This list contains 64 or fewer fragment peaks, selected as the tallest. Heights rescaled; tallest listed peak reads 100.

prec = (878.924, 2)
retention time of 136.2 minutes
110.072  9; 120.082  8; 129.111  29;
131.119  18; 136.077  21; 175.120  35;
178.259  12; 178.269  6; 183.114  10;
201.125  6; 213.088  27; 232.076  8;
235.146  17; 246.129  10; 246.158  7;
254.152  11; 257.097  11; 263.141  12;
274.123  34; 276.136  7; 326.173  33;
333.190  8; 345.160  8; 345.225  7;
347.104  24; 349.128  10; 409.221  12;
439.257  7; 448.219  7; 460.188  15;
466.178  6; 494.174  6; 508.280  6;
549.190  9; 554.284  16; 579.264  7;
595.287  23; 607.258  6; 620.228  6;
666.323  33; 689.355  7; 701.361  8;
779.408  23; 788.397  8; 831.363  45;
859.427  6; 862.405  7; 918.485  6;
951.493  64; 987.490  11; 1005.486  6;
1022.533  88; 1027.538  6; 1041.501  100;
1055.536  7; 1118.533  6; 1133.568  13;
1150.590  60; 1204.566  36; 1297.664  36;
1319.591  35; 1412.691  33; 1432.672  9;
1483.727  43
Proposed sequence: LC[Carbamidomethyl]ADFQAATLAGEYAR [99%]
Modifications: carbamidomethylation on C2
Formula: C76H117N21O25S
Matched intensity: 52%
Protein match: 4-hydroxy-tetrahydrodipicolinate synthase (dapAch2, Q2KAF2)
Protein's organism: Rhizobium etli
Fragment assignments: 120.082: imm. F, 136.077: imm. Y, 175.120: y1, 232.076: internal C[Carbamidomethyl]A, 246.129: a2, 246.158: y2, 274.123: b2, 276.136: internal FQ, 345.160: b3, 347.104: internal C[Carbamidomethyl]AD, 409.221: y3, 460.188: b4, 494.174: internal C[Carbamidomethyl]ADF, 579.264: a5, 595.287: y5, 607.258: b5, 666.323: y6, 779.408: y7, 951.493: y9, 1022.533: y10, 1133.568: y11-NH3, 1150.590: y11, 1297.664: y12, 1412.691: y13, 1483.727: y14

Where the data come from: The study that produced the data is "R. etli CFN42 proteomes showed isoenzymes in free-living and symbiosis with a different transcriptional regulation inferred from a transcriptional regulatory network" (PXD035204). Taxonomy: Rhizobium etli CFN 42. Sample details: strain: CFN42; material: bacteroids from root nodules; setting: symbiosis with Phaseolus vulgaris; time: 18 days post-inoculation. The enzyme used for digestion was trypsin. MS instrument: LTQ | fragmentation: HCD.